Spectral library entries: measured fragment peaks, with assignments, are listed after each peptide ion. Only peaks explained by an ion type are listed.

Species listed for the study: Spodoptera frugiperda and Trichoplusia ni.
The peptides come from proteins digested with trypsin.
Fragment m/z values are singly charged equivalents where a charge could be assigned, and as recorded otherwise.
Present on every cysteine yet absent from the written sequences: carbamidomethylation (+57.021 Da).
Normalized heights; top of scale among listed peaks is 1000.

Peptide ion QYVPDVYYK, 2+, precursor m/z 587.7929
(129.103,56) [y1-H2O]
(130.086,28) [y1-NH3]
(136.076,151) [immonium Y]
(147.113,100) [y1]
(213.088,83) [PD internal]
(263.139,20) [YV internal]
(264.134,174) [a2]
(274.119,135) [b2-H2O]
(275.102,33) [b2-NH3]
(292.130,113) [b2]
(292.164,11) [y2-H2O]
(310.176,154) [y2]
(312.155,169) [VPD internal]
(373.187,110) [b3-H2O]
(378.165,21) [DVY internal]
(391.197,73) [b3]
(411.227,12) [VPDV internal]
(473.240,109) [y3]
(475.219,105) [YVPD internal]
(572.309,129) [y4]
(585.270,86) [b5-H2O]
(638.282,38) [PDVYY internal]
(684.336,92) [b6-H2O]
(687.336,94) [y5]
(784.388,1000) [y6]
(847.398,91) [b7-H2O]
(883.456,199) [y7]
(1046.522,10) [y8]
P(correct): 99%

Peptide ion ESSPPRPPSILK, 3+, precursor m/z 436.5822
(129.103,100) [y1-H2O]
(130.087,87) [y1-NH3]
(147.113,160) [y1]
(187.144,545) [y3 2+]
(189.087,42) [a2]
(199.072,63) [b2-H2O]
(242.187,14) [y2-H2O]
(260.197,92) [y2]
(351.214,33) [PPR internal]
(445.778,20) [y8-NH3 2+]
(494.309,13) [y9-NH3 2+]
(535.297,41) [PRPPS internal]
(557.369,22) [y5]
(632.354,25) [PPRPPS internal]
(636.410,15) [y6-H2O]
(648.383,161) [PRPPSI internal]
(654.419,113) [y6]
(810.521,41) [y7]
(907.573,1000) [y8]
(1004.627,845) [y9]
(1091.660,168) [y10]
(1178.692,41) [y11]
P(correct): 99%

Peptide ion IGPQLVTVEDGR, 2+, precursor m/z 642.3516
(173.128,52) [VT-CO internal]
(201.124,92) [VT internal]
(213.160,73) [LV internal]
(226.119,312) [PQ internal]
(232.141,111) [y2]
(283.139,77) [GPQ internal]
(339.204,81) [PQL internal]
(396.225,197) [b4]
(548.792,58) [y10-NH3 2+]
(557.296,392) [y10 2+]
(575.286,63) [y5]
(676.327,676) [y6]
(775.397,1000) [y7]
(888.481,777) [y8]
(999.515,74) [y9-NH3]
(1016.545,88) [y9]
P(correct): 99%

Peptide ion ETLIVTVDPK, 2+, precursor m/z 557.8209
(129.102,282) [y1-H2O]
(130.086,127) [y1-NH3]
(147.113,285) [y1]
(203.103,68) [a2]
(213.087,284) [b2-H2O]
(226.155,132) [y2-H2O]
(231.097,86) [b2]
(244.166,1000) [y2]
(316.151,74) [TVD internal]
(326.171,176) [b3-H2O]
(344.183,60) [b3]
(359.193,73) [y3]
(415.219,42) [VTVD internal]
(658.375,271) [y6]
(771.463,92) [y7]
P(correct): 99%

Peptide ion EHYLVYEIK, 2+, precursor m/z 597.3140
(129.102,339) [y1-H2O]
(130.087,271) [y1-NH3]
(136.076,58) [immonium Y]
(147.113,615) [y1]
(239.114,49) [a2]
(249.098,808) [b2-H2O]
(260.196,354) [y2]
(267.109,818) [b2]
(293.111,137) [YE internal]
(371.228,84) [y3-H2O]
(376.224,75) [YLV internal]
(389.242,67) [y3]
(392.182,63) [VYE internal]
(412.161,332) [b3-H2O]
(430.173,472) [b3]
(505.266,141) [LVYE internal]
(525.250,205) [b4-H2O]
(543.259,139) [b4]
(552.308,356) [y4]
(588.311,277) [parent-H2O 2+]
(624.313,174) [b5-H2O]
(642.326,191) [b5]
(651.374,227) [y5]
(764.459,452) [y6]
(787.384,54) [b6-H2O]
(805.393,223) [b6]
(927.519,1000) [y7]
(934.426,134) [b7]
(1064.579,375) [y8]
P(correct): 99%